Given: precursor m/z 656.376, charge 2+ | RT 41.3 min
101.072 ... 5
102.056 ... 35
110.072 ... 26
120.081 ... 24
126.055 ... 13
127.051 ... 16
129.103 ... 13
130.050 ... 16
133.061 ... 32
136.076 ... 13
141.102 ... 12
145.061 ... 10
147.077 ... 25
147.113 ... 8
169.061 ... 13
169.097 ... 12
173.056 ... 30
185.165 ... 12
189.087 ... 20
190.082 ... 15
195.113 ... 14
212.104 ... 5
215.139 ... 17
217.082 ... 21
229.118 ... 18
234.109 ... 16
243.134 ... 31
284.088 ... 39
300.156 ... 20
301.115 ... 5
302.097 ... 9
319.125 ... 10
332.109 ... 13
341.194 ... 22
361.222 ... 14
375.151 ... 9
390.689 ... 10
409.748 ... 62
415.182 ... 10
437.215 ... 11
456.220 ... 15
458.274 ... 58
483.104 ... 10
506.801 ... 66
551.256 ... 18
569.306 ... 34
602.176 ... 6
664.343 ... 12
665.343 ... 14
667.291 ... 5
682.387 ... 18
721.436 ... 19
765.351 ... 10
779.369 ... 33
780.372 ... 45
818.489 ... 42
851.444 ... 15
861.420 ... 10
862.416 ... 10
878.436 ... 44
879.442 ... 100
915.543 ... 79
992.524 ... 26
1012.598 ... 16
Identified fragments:
mz,ion
229.118,b2+
300.156,b3+
361.222,y7++
409.748,y8++
458.274,y9++
506.801,y10++
721.436,y7+
818.489,y8+
915.543,y9+
1012.598,y10+
Possible identities:
  LDAPPPPAAPLPR: probable
Modifications: none
Elemental formula: C61H98N16O16
Calculated monoisotopic mass: 1310.7347 Da
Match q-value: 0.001
Source protein: Sortilin (SORT1, Q99523)
Species: Homo sapiens
Stretches of unproven order: L1-D2, P7-R13

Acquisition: The material is from Homo sapiens. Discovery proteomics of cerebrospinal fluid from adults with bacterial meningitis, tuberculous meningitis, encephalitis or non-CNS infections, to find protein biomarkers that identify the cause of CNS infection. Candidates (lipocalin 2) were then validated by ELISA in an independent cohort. Conditions of this sample: material: cerebrospinal fluid. Proteins were subjected to digestion with trypsin. Mass spectrometer: Q Exactive HF.